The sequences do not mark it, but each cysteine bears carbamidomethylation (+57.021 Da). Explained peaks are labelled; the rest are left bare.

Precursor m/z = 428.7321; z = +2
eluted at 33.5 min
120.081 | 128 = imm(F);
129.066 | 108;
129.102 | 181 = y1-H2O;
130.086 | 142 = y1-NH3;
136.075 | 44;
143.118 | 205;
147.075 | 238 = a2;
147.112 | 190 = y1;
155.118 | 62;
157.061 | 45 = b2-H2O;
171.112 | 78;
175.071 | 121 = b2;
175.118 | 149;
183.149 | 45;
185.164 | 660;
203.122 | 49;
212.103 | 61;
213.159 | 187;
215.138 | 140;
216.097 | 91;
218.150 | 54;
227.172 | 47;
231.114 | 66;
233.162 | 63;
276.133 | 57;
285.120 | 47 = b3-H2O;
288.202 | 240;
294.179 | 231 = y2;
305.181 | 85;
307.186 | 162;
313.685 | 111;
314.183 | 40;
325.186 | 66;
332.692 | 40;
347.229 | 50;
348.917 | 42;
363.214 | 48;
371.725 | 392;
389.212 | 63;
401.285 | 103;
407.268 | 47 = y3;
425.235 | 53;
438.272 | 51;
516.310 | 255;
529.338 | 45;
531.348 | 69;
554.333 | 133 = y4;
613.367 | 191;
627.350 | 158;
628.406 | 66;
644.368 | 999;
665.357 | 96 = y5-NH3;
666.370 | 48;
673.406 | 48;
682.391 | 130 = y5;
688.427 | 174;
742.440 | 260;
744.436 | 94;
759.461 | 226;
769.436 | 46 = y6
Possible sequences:
#1 SSQFIFK, probability 0.99
Mods: none; Precursor error: +0.7 ppm; Bond coverage: 6 of 6; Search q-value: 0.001; Taxon: Caenorhabditis elegans

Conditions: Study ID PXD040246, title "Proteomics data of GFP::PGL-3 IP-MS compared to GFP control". The sample is from Caenorhabditis elegans. Sample conditions: material: embryos; treatment: heat stress (26 °C); extract: GFP-Trap immunoprecipitation. enzyme=trypsin. Spectra from Orbitrap Exploris 480, fragmentation method HCD.